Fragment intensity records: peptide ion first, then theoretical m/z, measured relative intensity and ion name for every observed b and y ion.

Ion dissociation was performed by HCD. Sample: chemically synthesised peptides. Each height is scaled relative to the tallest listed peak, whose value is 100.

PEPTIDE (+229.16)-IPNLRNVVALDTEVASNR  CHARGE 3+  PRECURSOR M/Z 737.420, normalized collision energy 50
mz=175.119 | int=50 | ion=y1
mz=289.162 | int=8 | ion=y2
mz=343.254 | int=100 | ion=b1
mz=376.194 | int=9 | ion=y3
mz=412.271 | int=11 | ion=b5 2+
mz=440.307 | int=2 | ion=b2
mz=447.231 | int=26 | ion=y4
mz=469.293 | int=8 | ion=b6 2+
mz=518.827 | int=7 | ion=b7 2+
mz=546.299 | int=20 | ion=y5
mz=554.350 | int=37 | ion=b3
mz=568.361 | int=12 | ion=b8 2+
mz=603.880 | int=11 | ion=b9 2+
mz=660.422 | int=2 | ion=b10 2+
mz=667.434 | int=12 | ion=b4
mz=675.342 | int=5 | ion=y6
mz=717.935 | int=14 | ion=b11 2+
mz=776.390 | int=22 | ion=y7
mz=891.417 | int=3 | ion=y8
mz=1075.538 | int=4 | ion=y10
mz=1174.606 | int=3 | ion=y11

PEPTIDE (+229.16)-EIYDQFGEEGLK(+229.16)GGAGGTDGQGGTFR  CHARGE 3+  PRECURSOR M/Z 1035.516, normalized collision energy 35
mz=175.119 | int=19 | ion=y1
mz=322.187 | int=4 | ion=y2
mz=359.213 | int=55 | ion=b1
mz=423.235 | int=2 | ion=y3
mz=472.297 | int=31 | ion=b2
mz=480.257 | int=4 | ion=y4
mz=537.278 | int=8 | ion=y5
mz=635.360 | int=15 | ion=b3
mz=665.337 | int=3 | ion=y6
mz=722.358 | int=100 | ion=y7
mz=750.387 | int=68 | ion=b4
mz=797.910 | int=11 | ion=y15 2+
mz=837.385 | int=4 | ion=y8
mz=854.452 | int=3 | ion=y16 2+
mz=878.446 | int=24 | ion=b5
mz=882.963 | int=17 | ion=y17 2+
mz=934.496 | int=13 | ion=b12 2+
mz=938.433 | int=4 | ion=y9
mz=947.484 | int=9 | ion=y18 2+
mz=963.006 | int=4 | ion=b13 2+
mz=991.517 | int=6 | ion=b14 2+
mz=995.454 | int=5 | ion=y10
mz=1012.006 | int=2 | ion=y19 2+
mz=1025.514 | int=13 | ion=b6
mz=1027.036 | int=6 | ion=b15 2+
mz=1040.516 | int=8 | ion=y20 2+
mz=1052.476 | int=13 | ion=y11
mz=1055.547 | int=2 | ion=b16 2+
mz=1082.536 | int=7 | ion=b7
mz=1084.057 | int=3 | ion=b17 2+
mz=1114.051 | int=7 | ion=y21 2+
mz=1123.513 | int=5 | ion=y12
mz=1134.581 | int=2 | ion=b18 2+
mz=1178.080 | int=14 | ion=y22 2+
mz=1180.534 | int=9 | ion=y13
mz=1192.094 | int=16 | ion=b19 2+
mz=1211.578 | int=11 | ion=b8
mz=1235.593 | int=6 | ion=y23 2+
mz=1237.556 | int=29 | ion=y14
mz=1284.635 | int=3 | ion=b21 2+
mz=1317.125 | int=6 | ion=y24 2+
mz=1340.621 | int=10 | ion=b9
mz=1373.667 | int=5 | ion=y25 2+
mz=1397.642 | int=7 | ion=b10
mz=1465.714 | int=7 | ion=b25 2+
mz=1510.726 | int=5 | ion=b11
mz=1594.813 | int=5 | ion=y15
mz=1764.919 | int=3 | ion=y17
mz=1893.962 | int=2 | ion=y18

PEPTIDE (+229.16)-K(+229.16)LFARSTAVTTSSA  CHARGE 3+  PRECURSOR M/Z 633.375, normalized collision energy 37
mz=177.087 | int=83 | ion=y2
mz=264.119 | int=11 | ion=y3
mz=294.218 | int=10 | ion=b1 2+
mz=350.760 | int=7 | ion=b2 2+
mz=424.294 | int=8 | ion=b3 2+
mz=537.863 | int=8 | ion=b5 2+
mz=587.428 | int=11 | ion=b1
mz=631.903 | int=26 | ion=b7 2+
mz=667.421 | int=100 | ion=b8 2+
mz=716.956 | int=67 | ion=b9 2+
mz=767.479 | int=53 | ion=b10 2+
mz=818.003 | int=25 | ion=b11 2+
mz=861.519 | int=9 | ion=b12 2+
mz=1333.836 | int=4 | ion=b8

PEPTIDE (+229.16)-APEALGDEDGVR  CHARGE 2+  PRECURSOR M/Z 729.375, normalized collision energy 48
mz=175.119 | int=65 | ion=y1
mz=274.187 | int=3 | ion=y2
mz=301.207 | int=42 | ion=b1
mz=331.209 | int=100 | ion=y3
mz=398.260 | int=1 | ion=b2
mz=446.236 | int=15 | ion=y4
mz=527.303 | int=23 | ion=b3
mz=575.278 | int=19 | ion=y5
mz=598.340 | int=20 | ion=b4
mz=690.305 | int=1 | ion=y6
mz=711.424 | int=3 | ion=b5
mz=747.327 | int=3 | ion=y7
mz=768.445 | int=2 | ion=b6
mz=860.411 | int=1 | ion=y8
mz=883.472 | int=4 | ion=b7
mz=931.448 | int=4 | ion=y9
mz=1127.542 | int=1 | ion=b9
mz=1157.543 | int=3 | ion=y11

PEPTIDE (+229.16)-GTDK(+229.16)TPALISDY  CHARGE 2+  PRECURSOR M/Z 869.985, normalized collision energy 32
mz=182.081 | int=4 | ion=y1
mz=287.192 | int=2 | ion=b1
mz=297.108 | int=3 | ion=y2
mz=384.140 | int=2 | ion=y3
mz=388.239 | int=1 | ion=b2
mz=503.266 | int=22 | ion=b3
mz=529.816 | int=2 | ion=b6 2+
mz=565.335 | int=64 | ion=b7 2+
mz=621.877 | int=100 | ion=b8 2+
mz=678.419 | int=56 | ion=b9 2+
mz=721.935 | int=18 | ion=b10 2+
mz=778.398 | int=4 | ion=y7
mz=779.448 | int=69 | ion=b11 2+
mz=860.524 | int=6 | ion=b4
mz=961.572 | int=10 | ion=b5
mz=1129.662 | int=6 | ion=b7
mz=1236.704 | int=8 | ion=y9
mz=1242.746 | int=8 | ion=b8
mz=1355.830 | int=3 | ion=b9
mz=1452.778 | int=1 | ion=y11

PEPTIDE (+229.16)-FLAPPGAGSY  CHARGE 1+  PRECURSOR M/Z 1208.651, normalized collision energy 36
mz=182.081 | int=2 | ion=y1
mz=269.113 | int=3 | ion=y2
mz=326.135 | int=2 | ion=y3
mz=377.239 | int=77 | ion=b1
mz=397.172 | int=1 | ion=y4
mz=454.193 | int=2 | ion=y5
mz=490.323 | int=100 | ion=b2
mz=551.246 | int=44 | ion=y6
mz=561.360 | int=65 | ion=b3
mz=648.299 | int=73 | ion=y7
mz=658.413 | int=4 | ion=b4
mz=812.487 | int=2 | ion=b6
mz=883.524 | int=1 | ion=b7

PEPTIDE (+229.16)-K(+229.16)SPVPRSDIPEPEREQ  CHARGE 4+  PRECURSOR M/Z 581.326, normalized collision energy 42
mz=147.076 | int=4 | ion=y1
mz=294.218 | int=6 | ion=b1 2+
mz=329.661 | int=3 | ion=y5 2+
mz=337.734 | int=12 | ion=b2 2+
mz=375.250 | int=7 | ion=b6 3+
mz=404.261 | int=3 | ion=b7 3+
mz=432.220 | int=9 | ion=y3
mz=435.794 | int=37 | ion=b4 2+
mz=442.603 | int=100 | ion=b8 3+
mz=480.298 | int=8 | ion=b9 3+
mz=512.648 | int=6 | ion=b10 3+
mz=555.663 | int=12 | ion=b11 3+
mz=561.263 | int=4 | ion=y4
mz=587.428 | int=3 | ion=b1
mz=588.014 | int=1 | ion=b12 3+
mz=631.028 | int=3 | ion=b13 3+
mz=658.315 | int=45 | ion=y5
mz=663.401 | int=27 | ion=b8 2+
mz=719.943 | int=4 | ion=b9 2+
mz=726.857 | int=1 | ion=y12 2+
mz=787.358 | int=4 | ion=y6
mz=824.918 | int=1 | ion=y14 2+
mz=832.990 | int=6 | ion=b11 2+
mz=868.434 | int=2 | ion=y15 2+
mz=870.581 | int=2 | ion=b4
mz=884.411 | int=25 | ion=y7
mz=997.495 | int=14 | ion=y8
mz=1199.554 | int=1 | ion=y10

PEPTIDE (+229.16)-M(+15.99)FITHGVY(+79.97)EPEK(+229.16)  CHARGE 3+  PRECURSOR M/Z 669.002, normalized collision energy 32
mz=301.689 | int=10 | ion=y3 2+
mz=376.276 | int=20 | ion=y1
mz=377.206 | int=2 | ion=b1
mz=438.236 | int=14 | ion=b5 2+
mz=466.747 | int=58 | ion=b6 2+
mz=505.318 | int=7 | ion=y2
mz=516.281 | int=25 | ion=b7 2+
mz=524.274 | int=3 | ion=b2
mz=537.260 | int=2 | ion=y6 2+
mz=565.770 | int=4 | ion=y7 2+
mz=602.371 | int=100 | ion=y3
mz=634.300 | int=18 | ion=y8 2+
mz=637.796 | int=30 | ion=b8 2+
mz=684.824 | int=5 | ion=y9 2+
mz=702.317 | int=29 | ion=b9 2+
mz=731.414 | int=17 | ion=y4
mz=738.406 | int=14 | ion=b4
mz=750.843 | int=1 | ion=b10 2+
mz=814.900 | int=1 | ion=y11 2+
mz=815.365 | int=2 | ion=b11 2+
mz=875.465 | int=7 | ion=b5
mz=932.486 | int=1 | ion=b6
mz=974.443 | int=21 | ion=y5
mz=1073.512 | int=4 | ion=y6
mz=1130.533 | int=10 | ion=y7

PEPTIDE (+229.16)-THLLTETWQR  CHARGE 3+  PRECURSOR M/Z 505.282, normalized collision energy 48
mz=175.119 | int=24 | ion=y1
mz=234.642 | int=13 | ion=b2 2+
mz=291.184 | int=3 | ion=b3 2+
mz=303.178 | int=8 | ion=y2
mz=331.218 | int=61 | ion=b1
mz=468.277 | int=100 | ion=b2
mz=489.257 | int=7 | ion=y3
mz=581.361 | int=10 | ion=b3
mz=590.305 | int=12 | ion=y4
mz=694.445 | int=1 | ion=b4
mz=719.347 | int=4 | ion=y5
mz=820.395 | int=8 | ion=y6
mz=933.479 | int=3 | ion=y7

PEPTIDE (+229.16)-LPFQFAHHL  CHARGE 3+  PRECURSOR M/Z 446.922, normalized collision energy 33
mz=132.102 | int=2 | ion=y1
mz=239.132 | int=1 | ion=y4 2+
mz=269.161 | int=26 | ion=y2
mz=312.666 | int=2 | ion=y5 2+
mz=343.254 | int=100 | ion=b1
mz=406.220 | int=10 | ion=y3
mz=440.307 | int=6 | ion=b2
mz=477.257 | int=8 | ion=y4
mz=587.375 | int=31 | ion=b3
mz=624.325 | int=14 | ion=y5
mz=715.434 | int=8 | ion=b4
mz=752.384 | int=2 | ion=y6
mz=933.540 | int=1 | ion=b6

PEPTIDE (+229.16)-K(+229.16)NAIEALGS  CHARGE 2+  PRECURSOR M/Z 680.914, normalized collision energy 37
mz=106.050 | int=1 | ion=y1
mz=163.071 | int=2 | ion=y2
mz=276.155 | int=1 | ion=y3
mz=443.300 | int=22 | ion=b4 2+
mz=507.821 | int=100 | ion=b5 2+
mz=543.340 | int=60 | ion=b6 2+
mz=587.428 | int=2 | ion=b1
mz=599.882 | int=9 | ion=b7 2+
mz=628.392 | int=5 | ion=b8 2+
mz=701.471 | int=2 | ion=b2
mz=772.508 | int=3 | ion=b3
mz=885.592 | int=2 | ion=b4
mz=1014.635 | int=5 | ion=b5
mz=1085.672 | int=3 | ion=b6

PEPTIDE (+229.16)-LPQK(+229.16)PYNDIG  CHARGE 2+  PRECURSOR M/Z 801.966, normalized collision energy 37
mz=343.254 | int=99 | ion=b1
mz=440.307 | int=4 | ion=b2
mz=511.842 | int=2 | ion=b5 2+
mz=568.366 | int=14 | ion=b3
mz=593.373 | int=6 | ion=b6 2+
mz=630.843 | int=3 | ion=y9 2+
mz=650.395 | int=14 | ion=b7 2+
mz=678.309 | int=12 | ion=y6
mz=707.908 | int=100 | ion=b8 2+
mz=764.450 | int=8 | ion=b9 2+
mz=925.624 | int=9 | ion=b4
mz=1035.567 | int=20 | ion=y7
mz=1163.626 | int=4 | ion=y8
mz=1260.679 | int=89 | ion=y9

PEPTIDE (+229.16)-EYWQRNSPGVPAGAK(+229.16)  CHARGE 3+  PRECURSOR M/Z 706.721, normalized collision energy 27
mz=336.716 | int=70 | ion=y5 2+
mz=359.213 | int=14 | ion=b1
mz=376.276 | int=11 | ion=y1
mz=447.313 | int=6 | ion=y2
mz=463.287 | int=6 | ion=y8 2+
mz=496.761 | int=10 | ion=b5 2+
mz=504.334 | int=22 | ion=y3
mz=522.276 | int=6 | ion=b2
mz=553.783 | int=7 | ion=b6 2+
mz=575.371 | int=13 | ion=y4
mz=597.299 | int=16 | ion=b7 2+
mz=641.875 | int=3 | ion=y11 2+
mz=672.424 | int=100 | ion=y5
mz=674.336 | int=20 | ion=b9 2+
mz=708.355 | int=5 | ion=b3
mz=723.870 | int=99 | ion=b10 2+
mz=771.493 | int=3 | ion=y6
mz=772.396 | int=6 | ion=b11 2+
mz=798.944 | int=7 | ion=y13 2+
mz=807.915 | int=5 | ion=b12 2+
mz=836.426 | int=6 | ion=b13 2+
mz=871.944 | int=3 | ion=b14 2+
mz=880.476 | int=12 | ion=y14 2+
mz=925.567 | int=8 | ion=y8
mz=1193.590 | int=2 | ion=b7
mz=1446.733 | int=5 | ion=b10

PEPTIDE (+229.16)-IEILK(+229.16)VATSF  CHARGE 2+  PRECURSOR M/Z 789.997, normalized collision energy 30
mz=253.118 | int=4 | ion=y2
mz=343.254 | int=34 | ion=b1
mz=354.166 | int=1 | ion=y3
mz=472.297 | int=30 | ion=b2
mz=524.271 | int=2 | ion=y5
mz=528.365 | int=45 | ion=b5 2+
mz=577.899 | int=75 | ion=b6 2+
mz=585.381 | int=17 | ion=b3
mz=613.418 | int=100 | ion=b7 2+
mz=663.942 | int=96 | ion=b8 2+
mz=698.465 | int=31 | ion=b4
mz=707.458 | int=57 | ion=b9 2+
mz=881.529 | int=16 | ion=y6
mz=994.613 | int=17 | ion=y7
mz=1055.723 | int=3 | ion=b5
mz=1107.698 | int=12 | ion=y8
mz=1154.791 | int=3 | ion=b6
mz=1225.828 | int=2 | ion=b7
mz=1236.740 | int=22 | ion=y9